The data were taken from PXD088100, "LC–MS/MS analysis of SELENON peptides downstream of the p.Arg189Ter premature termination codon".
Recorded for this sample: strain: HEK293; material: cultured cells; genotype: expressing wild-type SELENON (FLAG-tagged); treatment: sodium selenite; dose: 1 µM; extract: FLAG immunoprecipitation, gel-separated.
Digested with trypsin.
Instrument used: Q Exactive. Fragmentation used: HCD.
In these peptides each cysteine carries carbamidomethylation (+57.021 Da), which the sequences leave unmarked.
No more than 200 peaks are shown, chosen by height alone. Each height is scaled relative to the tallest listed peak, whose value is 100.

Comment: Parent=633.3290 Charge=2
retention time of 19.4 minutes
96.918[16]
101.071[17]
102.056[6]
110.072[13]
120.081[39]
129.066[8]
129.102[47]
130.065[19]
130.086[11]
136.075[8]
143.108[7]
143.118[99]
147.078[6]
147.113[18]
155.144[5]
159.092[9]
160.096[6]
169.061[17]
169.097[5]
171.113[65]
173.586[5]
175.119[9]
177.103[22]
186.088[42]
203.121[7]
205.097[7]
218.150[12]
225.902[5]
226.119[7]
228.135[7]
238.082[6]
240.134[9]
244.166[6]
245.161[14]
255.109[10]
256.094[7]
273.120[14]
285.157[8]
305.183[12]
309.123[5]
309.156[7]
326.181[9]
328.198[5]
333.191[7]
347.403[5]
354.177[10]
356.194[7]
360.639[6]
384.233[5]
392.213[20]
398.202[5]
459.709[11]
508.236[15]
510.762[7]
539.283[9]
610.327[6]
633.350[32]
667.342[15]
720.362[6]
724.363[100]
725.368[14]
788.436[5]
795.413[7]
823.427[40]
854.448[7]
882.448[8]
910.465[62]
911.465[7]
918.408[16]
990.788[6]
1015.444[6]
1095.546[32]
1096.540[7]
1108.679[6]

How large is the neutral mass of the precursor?
From (m/z − 1.00728) × 2 we get 1264.643 Da.

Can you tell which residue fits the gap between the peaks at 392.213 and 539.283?
gap=147.070; residue=phenylalanine (F); residue mass=147.068

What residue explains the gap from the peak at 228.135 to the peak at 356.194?
gap=128.059; residue=glutamine (Q); residue mass=128.059

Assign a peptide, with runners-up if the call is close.
AVGQSVGGAFSSAK
Reliability: firm

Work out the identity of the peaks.
147.113 (y1+ +K) | 218.150 (y2+ +A) | 305.183 (y3+ +S) | 392.213 (y4+ +S) | 539.283 (y5+ +F) | 667.342 (y7+ +GA) | 724.363 (y8+ +G) | 823.427 (y9+ +V) | 910.465 (y10+ +S) | 1095.546 (y12+ +GQ) | 171.113 (b2+ +AV) | 228.135 (b3+ +G) | 356.194 (b4+ +Q) | 129.102 (y1-H2O+) | 130.086 (y1-NH3+) | 354.177 (y8-NH3++) | 510.762 (y11-H2O++) | 143.118 (a2+) | 328.198 (a4+) | 129.066 (GA internal) | 186.088 (GQ internal) | 255.109 (GQS-H2O internal) | 273.120 (GQS internal) | 285.157 (VGQ internal) | 101.071 (imm Q) | 120.081 (imm F) | 725.368 (y8+ isotope) | 911.465 (y10+ isotope) | 1096.540 (y12+ isotope)

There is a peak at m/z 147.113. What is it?
m/z 147.113: y1+, the last residue (K), charge 1+.

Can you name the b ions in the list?
b2, b3 and b4.

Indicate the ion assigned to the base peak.
m/z 724.363 is y8+: the last 8 residues (GGAFSSAK), charge 1+.

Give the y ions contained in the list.
y1, y2, y3, y4, y5, y7, y8, y9, y10 and y12.